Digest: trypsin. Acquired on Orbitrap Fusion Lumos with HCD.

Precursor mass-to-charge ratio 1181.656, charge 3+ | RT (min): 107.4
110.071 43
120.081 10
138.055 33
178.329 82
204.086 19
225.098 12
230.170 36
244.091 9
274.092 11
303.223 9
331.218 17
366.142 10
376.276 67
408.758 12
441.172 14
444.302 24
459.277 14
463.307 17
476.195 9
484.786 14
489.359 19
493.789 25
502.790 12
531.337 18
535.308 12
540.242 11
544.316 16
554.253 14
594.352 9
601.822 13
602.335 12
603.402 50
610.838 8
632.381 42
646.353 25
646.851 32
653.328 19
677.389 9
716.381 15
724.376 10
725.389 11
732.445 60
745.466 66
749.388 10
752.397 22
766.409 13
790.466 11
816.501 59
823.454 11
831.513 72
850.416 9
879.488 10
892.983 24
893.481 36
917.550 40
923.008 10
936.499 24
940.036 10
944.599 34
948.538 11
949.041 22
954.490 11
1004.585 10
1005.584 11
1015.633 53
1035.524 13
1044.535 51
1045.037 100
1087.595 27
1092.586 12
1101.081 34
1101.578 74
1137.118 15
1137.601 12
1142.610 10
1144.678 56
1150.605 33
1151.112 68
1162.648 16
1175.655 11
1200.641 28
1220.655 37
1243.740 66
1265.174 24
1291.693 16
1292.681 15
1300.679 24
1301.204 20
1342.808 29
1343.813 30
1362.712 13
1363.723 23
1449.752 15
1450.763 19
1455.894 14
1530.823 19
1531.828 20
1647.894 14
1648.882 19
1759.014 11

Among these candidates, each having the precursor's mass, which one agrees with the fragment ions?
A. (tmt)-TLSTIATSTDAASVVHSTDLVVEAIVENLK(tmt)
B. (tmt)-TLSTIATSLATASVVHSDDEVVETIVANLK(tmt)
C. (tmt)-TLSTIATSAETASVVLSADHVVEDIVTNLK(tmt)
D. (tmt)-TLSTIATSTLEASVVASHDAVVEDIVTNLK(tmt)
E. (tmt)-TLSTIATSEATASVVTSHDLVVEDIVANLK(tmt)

Option: A; peptide: (tmt)-TLSTIATSTDAASVVHSTDLVVEAIVENLK(tmt). Matched b and y ions by option: 30 for A, 11 for B, 12 for C, 12 for D and 11 for E.

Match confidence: confident
Fragment matches:
376.28 → y1
489.36 → y2
603.40 → y3
732.45 → y4
831.51 → y5
944.60 → y6
1015.63 → y7
1144.68 → y8
1243.74 → y9
1342.81 → y10
1455.89 → y11
1759.01 → y14
948.54 → y15++
331.22 → b1
444.30 → b2
531.34 → b3
632.38 → b4
745.47 → b5
816.50 → b6
917.55 → b7
1004.59 → b8
1220.66 → b10
1291.69 → b11
1449.75 → b13
1647.89 → b15
892.98 → b16++
936.50 → b17++
1044.54 → b19++
1101.08 → b20++
1150.61 → b21++
1530.82 → b14-H2O
1035.52 → b19-H2O++
303.22 → a1
1175.66 → precursor-H2O+++
225.10 → internal-HS
244.09 → internal-EN
441.17 → internal-HSTD
110.07 → H immonium
230.17 → intact tag
893.48 → b16++ isotope
949.04 → y15++ isotope
1005.58 → b8 isotope
1045.04 → b19++ isotope
1101.58 → b20++ isotope
1151.11 → b21++ isotope
1343.81 → y10 isotope
1450.76 → b13 isotope
1531.83 → b14-H2O isotope